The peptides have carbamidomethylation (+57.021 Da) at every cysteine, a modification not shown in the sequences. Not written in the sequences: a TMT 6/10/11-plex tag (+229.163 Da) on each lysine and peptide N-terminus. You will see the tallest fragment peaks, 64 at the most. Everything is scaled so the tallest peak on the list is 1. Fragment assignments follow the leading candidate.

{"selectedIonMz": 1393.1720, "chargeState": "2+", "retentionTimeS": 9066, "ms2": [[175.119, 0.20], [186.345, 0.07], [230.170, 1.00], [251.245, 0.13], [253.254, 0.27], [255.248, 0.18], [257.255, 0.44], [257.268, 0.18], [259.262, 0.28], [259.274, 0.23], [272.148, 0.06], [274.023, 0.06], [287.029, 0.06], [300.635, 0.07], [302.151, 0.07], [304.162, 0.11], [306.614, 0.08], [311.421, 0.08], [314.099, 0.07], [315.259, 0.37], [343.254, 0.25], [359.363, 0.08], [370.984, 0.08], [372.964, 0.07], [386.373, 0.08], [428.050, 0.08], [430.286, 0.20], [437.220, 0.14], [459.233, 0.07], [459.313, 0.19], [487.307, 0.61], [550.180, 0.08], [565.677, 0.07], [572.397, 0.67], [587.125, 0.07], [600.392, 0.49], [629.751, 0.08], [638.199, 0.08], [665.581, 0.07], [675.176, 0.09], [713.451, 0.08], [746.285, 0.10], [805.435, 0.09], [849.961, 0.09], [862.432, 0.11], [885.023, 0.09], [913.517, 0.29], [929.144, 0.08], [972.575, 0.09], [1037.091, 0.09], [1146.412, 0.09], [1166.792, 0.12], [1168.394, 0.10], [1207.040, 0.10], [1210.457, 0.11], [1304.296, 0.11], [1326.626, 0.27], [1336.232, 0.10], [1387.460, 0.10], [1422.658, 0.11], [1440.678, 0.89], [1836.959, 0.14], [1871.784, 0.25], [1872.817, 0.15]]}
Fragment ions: 175.119 y1, 230.170 tag ion, 302.151 internal PFG, 304.162 y2, 315.259 a1, 343.254 b1, 430.286 b2, 459.313 a3, 487.307 b3, 572.397 a4, 600.392 b4, 862.432 y7, 913.517 b7, 1326.626 y11, 1422.658 y12-H2O, 1440.678 y12, 1872.817 y16
Candidates:
1. ISGLPTDSTEDNPFGYSTLQEER: 90%
PTMs: only the fixed ones | Formula: C117[13C]4H186N29[15N]O45 | Precursor mass error: +0.1 ppm | Bond coverage: 10 of 22 | Species: Mytilus galloprovincialis | Measured neutral mass: 2784.329 Da | Order not fixed by the main ion series: P5-D7, S8-D11, P13-Y16, S17-E21

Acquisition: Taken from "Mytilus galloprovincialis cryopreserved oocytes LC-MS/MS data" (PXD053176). Sampled organism(s): Mytilus galloprovincialis. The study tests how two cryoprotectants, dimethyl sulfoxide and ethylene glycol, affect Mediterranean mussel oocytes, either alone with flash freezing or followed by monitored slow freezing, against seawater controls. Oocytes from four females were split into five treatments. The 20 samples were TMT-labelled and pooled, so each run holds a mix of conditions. Conditions of this sample: material: oocytes; multiplexed conditions: seawater control, DMSO 1.5 M, ethylene glycol 1.5 M, each cryoprotectant with flash freezing or monitored slow freezing; fraction: 3. Digestion enzyme: trypsin. MS/MS acquired on LTQ Orbitrap Elite.